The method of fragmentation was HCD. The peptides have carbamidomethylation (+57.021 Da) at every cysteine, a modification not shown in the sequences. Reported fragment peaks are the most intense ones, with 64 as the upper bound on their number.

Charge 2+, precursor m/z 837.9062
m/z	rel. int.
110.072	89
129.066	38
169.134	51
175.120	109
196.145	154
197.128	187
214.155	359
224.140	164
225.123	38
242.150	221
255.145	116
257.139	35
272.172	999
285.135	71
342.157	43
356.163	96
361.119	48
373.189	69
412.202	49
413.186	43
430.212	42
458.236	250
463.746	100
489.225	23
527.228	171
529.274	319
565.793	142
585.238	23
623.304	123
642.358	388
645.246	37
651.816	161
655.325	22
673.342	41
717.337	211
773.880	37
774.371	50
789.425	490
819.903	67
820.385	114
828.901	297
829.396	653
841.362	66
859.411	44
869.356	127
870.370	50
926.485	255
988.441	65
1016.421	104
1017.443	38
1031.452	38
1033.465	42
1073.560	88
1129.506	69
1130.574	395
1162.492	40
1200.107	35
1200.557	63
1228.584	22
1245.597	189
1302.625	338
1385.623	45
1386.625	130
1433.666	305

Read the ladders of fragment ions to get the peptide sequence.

In neutral form, the 2+ precursor at m/z 837.9062 has a mass of 1673.798 Da.

Series: y; read from: C-terminus; start: water plus a proton (19.018):
y1 175.120: +156.102 = R
y2 272.172: +97.052 = P
y 458.236: +186.064 = a gap that fits W, or A + D, or E + G (order open)
y 529.274: +71.038 = A
y 642.358: +113.084 = L/I
y 789.425: +147.067 = F
y 926.485: +137.060 = H
y 1073.560: +147.075 = F
y 1130.574: +57.014 = G
y 1245.597: +115.023 = perhaps D
y 1302.625: +57.028 = G
y 1433.666: +131.041 = M
Intact peptide (MH+) less the final y ion: 241.14 = a gap that fits L/I + Q (order open)

The b series is read from the N-terminus and starts from a proton (1.007):
b2 242.150: +241.143 = a gap that fits L/I + Q (order open)
b3 373.189: +131.039 = M
b4 430.212: +57.023 = G
b 1033.465: +603.253 = a gap (residues unknown)

So far the sequence reads [241.143 Da]MG[115.023 Da]GFHFLA[186.064 Da]PR, with masses in place of the unread parts. Mass does not tell L from I, so L stands for either.

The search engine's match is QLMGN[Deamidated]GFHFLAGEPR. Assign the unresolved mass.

Gap 241.143 -> QL (241.143)
Gap 115.023 -> N[Deamidated] (115.027)
Gap 186.064 -> GE (186.064)
Peptide mass: 1673.798 Da (calculated).

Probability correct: 0.99
Marked peaks: imm H at 110.072, int AG at 129.066, y1 at 175.120, a2 at 214.155, b2-H2O at 224.140, b2-NH3 at 225.123, b2 at 242.150, y2-NH3 at 255.145, int FH-CO at 257.139, y2 at 272.172, int FH at 285.135, int GFH at 342.157, b3-NH3 at 356.163, int MGN[Deamidated]G at 361.119, b3 at 373.189, b4-H2O at 412.202, b4-NH3 at 413.186, b4 at 430.212, y4 at 458.236, y8++ at 463.746, int GFHF at 489.225, b5-H2O at 527.228, y5 at 529.274, y10++ at 565.793, b6-NH3 at 585.238, y11++ at 623.304, y6 at 642.358, y12++ at 651.816, y13++ at 717.337, y14++ at 773.880, y7 at 789.425, precursor-H2O++ at 828.901, precursor-NH3++ at 829.396, b8-NH3 at 869.356, y8 at 926.485, b9 at 1033.465, y9 at 1073.560, b10-NH3 at 1129.506, y10 at 1130.574, b11-NH3 at 1200.557, y11-NH3 at 1228.584, y11 at 1245.597, y12 at 1302.625, b13-H2O at 1385.623, b13-NH3 at 1386.625, y13 at 1433.666